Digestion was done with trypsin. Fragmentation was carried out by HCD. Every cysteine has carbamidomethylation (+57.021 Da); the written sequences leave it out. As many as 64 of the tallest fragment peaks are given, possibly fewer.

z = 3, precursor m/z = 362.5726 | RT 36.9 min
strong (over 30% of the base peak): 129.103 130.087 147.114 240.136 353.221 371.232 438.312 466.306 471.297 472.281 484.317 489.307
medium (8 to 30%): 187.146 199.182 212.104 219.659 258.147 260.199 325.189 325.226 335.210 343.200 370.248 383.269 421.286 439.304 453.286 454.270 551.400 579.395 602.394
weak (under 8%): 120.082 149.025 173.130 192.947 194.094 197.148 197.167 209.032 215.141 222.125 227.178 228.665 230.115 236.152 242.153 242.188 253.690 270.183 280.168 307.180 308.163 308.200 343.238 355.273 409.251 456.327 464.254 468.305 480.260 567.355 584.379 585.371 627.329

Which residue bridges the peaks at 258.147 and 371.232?
Delta = 113.085; match: leucine or isoleucine (L/I) (residue mass 113.084).

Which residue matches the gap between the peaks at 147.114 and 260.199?
The gap equals 113.085 and corresponds to leucine or isoleucine (L/I), which has a residue mass of 113.084.

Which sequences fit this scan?
EKIILQTIK (near certain, 99%)

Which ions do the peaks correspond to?
- 129.103: y1-H2O+
- 130.087: y1-NH3+
- 147.114: y1+
- 187.146: internal TI-CO
- 199.182: internal II-CO
- 212.104: internal QT-H2O
- 215.141: internal TI
- 227.178: internal II
- 230.115: internal QT
- 236.152: y4-H2O++
- 240.136: b2-H2O+
- 242.153: internal LQ
- 242.188: y2-H2O+
- 258.147: b2+
- 260.199: y2+
- 325.189: internal LQT-H2O
- 343.200: internal LQT
- 343.238: a3+
- 353.221: b3-H2O+
- 355.273: internal KII
- 371.232: b3+
- 466.306: b4-H2O+
- 471.297: y4-H2O+
- 472.281: y4-NH3+
- 484.317: b4+
- 489.307: y4+
- 579.395: b5-H2O+
- 584.379: y5-H2O+
- 585.371: y5-NH3+
- 602.394: y5+